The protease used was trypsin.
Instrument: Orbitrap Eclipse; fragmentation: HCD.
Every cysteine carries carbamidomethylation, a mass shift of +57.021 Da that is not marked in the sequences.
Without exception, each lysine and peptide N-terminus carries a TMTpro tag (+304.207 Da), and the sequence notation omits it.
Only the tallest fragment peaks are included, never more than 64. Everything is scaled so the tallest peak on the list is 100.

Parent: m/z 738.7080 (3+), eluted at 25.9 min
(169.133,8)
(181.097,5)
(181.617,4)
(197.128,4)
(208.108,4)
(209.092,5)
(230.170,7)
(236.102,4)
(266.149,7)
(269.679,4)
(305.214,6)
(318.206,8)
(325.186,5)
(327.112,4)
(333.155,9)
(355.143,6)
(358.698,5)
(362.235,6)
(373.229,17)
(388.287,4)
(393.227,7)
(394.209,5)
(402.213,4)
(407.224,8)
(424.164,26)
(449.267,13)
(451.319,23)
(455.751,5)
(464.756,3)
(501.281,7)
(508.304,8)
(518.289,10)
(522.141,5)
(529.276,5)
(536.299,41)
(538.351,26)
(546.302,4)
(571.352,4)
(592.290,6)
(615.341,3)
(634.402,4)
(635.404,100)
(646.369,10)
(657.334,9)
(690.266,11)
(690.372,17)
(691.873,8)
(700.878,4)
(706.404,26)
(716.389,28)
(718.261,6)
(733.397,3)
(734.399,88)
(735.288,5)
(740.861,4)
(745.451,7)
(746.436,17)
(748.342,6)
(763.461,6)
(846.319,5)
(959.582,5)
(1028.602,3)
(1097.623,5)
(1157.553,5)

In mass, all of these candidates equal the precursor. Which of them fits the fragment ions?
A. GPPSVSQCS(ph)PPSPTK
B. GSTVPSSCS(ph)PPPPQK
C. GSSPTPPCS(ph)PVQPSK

C: GSSPTPPCS(ph)PVQPSK.

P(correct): 0.90
Close rivals: GSSPT(ph)PPCSPVQPSK (0.05)
What each peak is (best match): 451.319 (y1) | 538.351 (y2) | 269.679 (y2(2+)) | 635.404 (y3) | 318.206 (y3(2+)) | 763.461 (y4) | 959.582 (y6) | 740.861 (y10(2+)) | 362.235 (b1) | 449.267 (b2) | 536.299 (b3) | 734.399 (b5) | 745.451 (y4-18) | 746.436 (y4-17) | 373.229 (y4-18(2+)) | 1028.602 (y7-98) | 691.873 (y10-98(2+)) | 518.289 (b3-18) | 615.341 (b4-18) | 716.389 (b5-18) | 1157.553 (b9-98) | 508.304 (a3) | 706.404 (a5) | 169.133 (internal-PV-28) | 197.128 (internal-PV) | 325.186 (internal-PVQ) | 355.143 (internal-PPC) | 522.141 (internal-PPCS(ph)) | 718.261 (internal-PPCS(ph)PV) | 305.214 (cleaved tag)